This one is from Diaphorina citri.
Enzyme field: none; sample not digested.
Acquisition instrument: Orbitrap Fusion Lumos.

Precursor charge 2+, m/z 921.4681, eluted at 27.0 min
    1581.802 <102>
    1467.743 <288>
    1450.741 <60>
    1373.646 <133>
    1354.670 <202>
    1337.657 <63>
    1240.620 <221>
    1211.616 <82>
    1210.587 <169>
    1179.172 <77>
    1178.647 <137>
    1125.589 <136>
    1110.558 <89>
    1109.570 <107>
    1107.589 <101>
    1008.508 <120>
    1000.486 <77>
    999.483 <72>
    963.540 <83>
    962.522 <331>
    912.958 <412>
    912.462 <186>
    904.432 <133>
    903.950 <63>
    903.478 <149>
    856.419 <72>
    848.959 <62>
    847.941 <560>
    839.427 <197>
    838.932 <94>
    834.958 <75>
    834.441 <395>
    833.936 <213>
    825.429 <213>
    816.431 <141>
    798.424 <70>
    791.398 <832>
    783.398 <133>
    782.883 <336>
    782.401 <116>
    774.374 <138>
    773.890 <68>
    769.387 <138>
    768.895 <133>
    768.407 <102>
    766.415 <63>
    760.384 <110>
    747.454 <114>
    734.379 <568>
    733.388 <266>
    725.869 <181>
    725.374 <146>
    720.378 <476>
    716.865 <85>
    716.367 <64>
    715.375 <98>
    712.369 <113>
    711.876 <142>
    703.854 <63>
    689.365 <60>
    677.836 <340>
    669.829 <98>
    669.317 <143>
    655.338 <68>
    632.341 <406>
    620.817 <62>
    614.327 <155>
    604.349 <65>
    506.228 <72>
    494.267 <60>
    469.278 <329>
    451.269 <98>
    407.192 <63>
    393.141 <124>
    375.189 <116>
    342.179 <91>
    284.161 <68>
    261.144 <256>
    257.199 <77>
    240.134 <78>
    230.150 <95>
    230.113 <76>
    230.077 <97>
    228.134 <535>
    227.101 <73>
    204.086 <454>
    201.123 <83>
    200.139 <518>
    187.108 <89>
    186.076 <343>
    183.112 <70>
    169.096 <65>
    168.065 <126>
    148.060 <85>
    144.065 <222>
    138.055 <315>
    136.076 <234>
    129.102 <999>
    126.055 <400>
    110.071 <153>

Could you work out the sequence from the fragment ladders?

The precursor has m/z 921.4681 and charge 2+, which gives a neutral mass of 1840.922 Da.

The y-ion series, read from the C-terminus, with a start of 19.018 (water plus a proton):
y1 148.060: +129.042 = E
y2 261.144: +113.084 = L/I
y3 375.189: +114.045 = N
y? 1008.508: +633.319 = a gap (residues unknown)
y? 1210.587: +202.079 = a gap that could be A + M, or C + V, or T + T
y? 1373.646: +163.059 = Y
Subtracting the last y ion from MH+: 468.28 = a gap (residues unknown)

b ions in order from the N-terminus, measured from a proton (1.007):
b? 469.278: +468.271 = a gap (residues unknown)
b? 632.341: +163.063 = Y
b? 733.388: +101.047 = T
b? 834.441: +101.053 = T
b? 962.522: +128.081 = K
b? 1125.589: +163.067 = Y
b? 1240.620: +115.031 = D
b? 1354.670: +114.050 = N
b? 1467.743: +113.073 = L/I
b? 1581.802: +114.059 = N
End of the b ladder to MH+ - H2O: 242.12 = a gap that could be E + L/I, or N + Q

Together the steps give <gap 468.271>YTTKYDNLNLE, with each open stretch written as its mass. Read L as L or I.

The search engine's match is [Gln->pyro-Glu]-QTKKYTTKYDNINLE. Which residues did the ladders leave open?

[Gln->pyro-Glu]-QTKK accounts for the 468.271 gap (calc. 468.270).
Peptide mass: 1840.921 Da (calculated).

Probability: 99%
Peak identities:
ion	m/z
b13^2	791.40
b12^2	734.38
b14^2	847.94
internal NI	228.13
internal NI-CO	200.14
prec-NH3^2	912.96
b5	632.34
b7	834.44
b11^2	677.84
b13-NH3^2	782.88
b8	962.52
b4	469.28
b12	1467.74
b6	733.39
y2	261.14
imm(Y)	136.08
b10	1240.62
b11	1354.67
b14-NH3^2	839.43
prec-H2O^2	912.46
b12-NH3^2	725.87
y10	1210.59
b5-H2O	614.33
b12-H2O^2	725.37
b11-NH3^2	669.32
b7-H2O	816.43
b9	1125.59
y11	1373.65
internal YDN	393.14
y8	1008.51
y3	375.19
b13-H2O^2	782.40
b13	1581.80
b9-H2O	1107.59
b4-H2O	451.27
b6-H2O	715.38
internal DN	230.08
internal TK	230.15
b14-H2O^2	838.93
internal NIN	342.18
y1	148.06
internal KK	257.20
internal YDNI	506.23
a5	604.35
b6-NH3	716.37
internal KYD	407.19
b11-NH3	1337.66
b10^2	620.82
b12-NH3	1450.74